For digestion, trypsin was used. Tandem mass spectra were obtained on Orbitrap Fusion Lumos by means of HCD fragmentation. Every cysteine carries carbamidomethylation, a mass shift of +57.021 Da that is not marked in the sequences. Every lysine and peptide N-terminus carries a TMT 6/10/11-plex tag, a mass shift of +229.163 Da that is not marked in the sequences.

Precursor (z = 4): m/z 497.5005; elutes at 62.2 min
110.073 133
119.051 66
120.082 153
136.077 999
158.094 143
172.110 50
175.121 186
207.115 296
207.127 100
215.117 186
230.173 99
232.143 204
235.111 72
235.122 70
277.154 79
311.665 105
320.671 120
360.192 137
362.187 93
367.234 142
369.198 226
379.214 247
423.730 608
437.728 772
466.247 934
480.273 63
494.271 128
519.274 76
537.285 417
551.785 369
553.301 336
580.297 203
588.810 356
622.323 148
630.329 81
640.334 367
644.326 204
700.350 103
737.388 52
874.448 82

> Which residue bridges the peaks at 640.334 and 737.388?
That is a gap of 97.054, so it matches proline (P) (residue mass 97.053).

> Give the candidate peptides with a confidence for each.
* HADSPHLDGQYASFGR, 0.99

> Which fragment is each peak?
H immonium 110.073 | F immonium 120.082 | Y immonium 136.077 | y1-NH3 158.094 | y1 175.121 | int YA-CO 207.115 | int PH-CO 207.127 | y2-NH3 215.117 | intact tag 230.173 | y2 232.143 | int YA 235.111 | int PH 235.122 | b3²⁺ 277.154 | b4-H2O²⁺ 311.665 | b4²⁺ 320.671 | b5-H2O²⁺ 360.192 | y3-NH3 362.187 | b1 367.234 | b5²⁺ 369.198 | y3 379.214 | b6²⁺ 437.728 | y4 466.247 | b7²⁺ 494.271 | y5-H2O 519.274 | y5 537.285 | b8²⁺ 551.785 | b3 553.301 | b9²⁺ 580.297 | b4-H2O 622.323 | b4 640.334 | b10²⁺ 644.326 | y6 700.350 | b5 737.388 | b6 874.448

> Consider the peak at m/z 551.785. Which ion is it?
m/z 551.785 is labelled b8²⁺, which refers to the first 8 residues (HADSPHLD), charge 2+.

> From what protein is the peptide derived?
Peptidyl-prolyl cis-trans isomerase (Dhaf_2997, B8FYU7), residues 118 to 133.